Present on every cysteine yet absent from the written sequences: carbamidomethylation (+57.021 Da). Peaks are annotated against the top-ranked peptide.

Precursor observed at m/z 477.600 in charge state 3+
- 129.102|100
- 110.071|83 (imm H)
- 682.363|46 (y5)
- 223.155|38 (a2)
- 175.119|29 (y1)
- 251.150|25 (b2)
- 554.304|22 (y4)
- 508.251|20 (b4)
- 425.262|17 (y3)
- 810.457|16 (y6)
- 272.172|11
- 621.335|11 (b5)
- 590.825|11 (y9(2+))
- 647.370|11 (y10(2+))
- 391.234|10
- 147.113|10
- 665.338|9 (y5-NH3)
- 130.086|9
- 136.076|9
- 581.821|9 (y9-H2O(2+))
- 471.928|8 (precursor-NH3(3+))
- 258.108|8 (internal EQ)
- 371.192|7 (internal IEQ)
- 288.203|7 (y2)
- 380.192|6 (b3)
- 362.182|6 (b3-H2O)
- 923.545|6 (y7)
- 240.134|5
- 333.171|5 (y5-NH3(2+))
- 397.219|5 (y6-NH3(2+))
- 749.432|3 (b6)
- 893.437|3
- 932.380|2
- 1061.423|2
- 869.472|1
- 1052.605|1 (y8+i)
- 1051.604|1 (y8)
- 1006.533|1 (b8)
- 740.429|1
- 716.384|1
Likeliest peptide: HIEQLKQEHIR, 0.99
Modified residues: none | Formula: C62H103N21O18 | Theoretical neutral mass: 1429.7790 Da | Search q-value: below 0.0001 | Source protein: Rho GTPase-activating protein 5 (ARHGAP5, Q13017) | Protein positions: 322-332 | Organism: Homo sapiens | Neutral mass: 1429.778 Da | Order taken from the database: none

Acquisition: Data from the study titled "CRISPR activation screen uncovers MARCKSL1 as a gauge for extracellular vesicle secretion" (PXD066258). The sample derives from Homo sapiens. The digest was prepared with trypsin. Fragmentation method: HCD.